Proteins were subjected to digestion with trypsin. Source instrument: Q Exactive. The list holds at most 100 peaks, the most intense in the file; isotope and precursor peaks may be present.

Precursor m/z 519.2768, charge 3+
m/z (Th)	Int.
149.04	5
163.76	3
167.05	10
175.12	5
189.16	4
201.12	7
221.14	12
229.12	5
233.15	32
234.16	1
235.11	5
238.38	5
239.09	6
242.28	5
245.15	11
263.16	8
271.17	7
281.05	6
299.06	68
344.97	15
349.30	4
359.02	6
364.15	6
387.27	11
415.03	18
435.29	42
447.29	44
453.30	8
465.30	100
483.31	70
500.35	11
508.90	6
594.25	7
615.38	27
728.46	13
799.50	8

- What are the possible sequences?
  YAEVYMALDIVLR - secure

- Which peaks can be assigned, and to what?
  y1 +R 175.12
y3 +VL 387.27
y4 +I 500.35
y5 +D 615.38
y6 +L 728.46
y7 +A 799.50
b2 +YA 235.11
b3 +E 364.15
y2-NH3 271.17